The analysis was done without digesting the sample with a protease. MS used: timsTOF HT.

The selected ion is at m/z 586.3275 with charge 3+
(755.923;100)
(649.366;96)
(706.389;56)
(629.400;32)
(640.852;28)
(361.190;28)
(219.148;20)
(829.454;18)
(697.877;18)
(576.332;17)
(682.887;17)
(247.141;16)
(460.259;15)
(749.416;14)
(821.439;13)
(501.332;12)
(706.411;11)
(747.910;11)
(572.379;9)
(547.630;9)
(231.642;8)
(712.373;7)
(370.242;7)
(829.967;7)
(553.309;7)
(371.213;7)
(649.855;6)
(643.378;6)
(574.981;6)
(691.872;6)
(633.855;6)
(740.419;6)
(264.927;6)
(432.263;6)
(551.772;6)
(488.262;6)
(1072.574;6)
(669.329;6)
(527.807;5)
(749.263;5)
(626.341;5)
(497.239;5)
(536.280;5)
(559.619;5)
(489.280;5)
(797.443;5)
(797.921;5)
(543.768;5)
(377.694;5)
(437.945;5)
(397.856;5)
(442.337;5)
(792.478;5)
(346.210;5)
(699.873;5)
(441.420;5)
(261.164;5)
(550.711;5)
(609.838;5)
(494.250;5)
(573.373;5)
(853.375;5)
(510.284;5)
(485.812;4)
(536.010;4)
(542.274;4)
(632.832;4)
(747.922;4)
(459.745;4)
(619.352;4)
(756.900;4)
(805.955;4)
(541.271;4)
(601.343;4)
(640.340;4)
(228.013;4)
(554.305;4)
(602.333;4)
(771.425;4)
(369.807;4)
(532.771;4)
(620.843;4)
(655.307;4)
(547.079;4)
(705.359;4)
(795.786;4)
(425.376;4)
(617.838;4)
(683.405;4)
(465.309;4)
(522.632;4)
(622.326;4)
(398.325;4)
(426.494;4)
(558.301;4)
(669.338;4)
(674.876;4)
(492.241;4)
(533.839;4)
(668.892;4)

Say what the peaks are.
572.379 y5
629.400 y6
1072.574 y11
649.366 y13^2
706.389 y14^2
755.923 y15^2
553.309 y16^3
247.141 b2
346.210 b3
460.259 b4
829.454 b8
749.416 b15^2
805.955 b16^2
640.852 y13-NH3^2
697.877 y14-NH3^2
797.443 b16-NH3^2
219.148 a2
432.263 a4
361.190 int. FVN
541.271 int. PKSGGN

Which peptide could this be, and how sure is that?
1. VFVNPKSGGNQGAKIIQ 0.99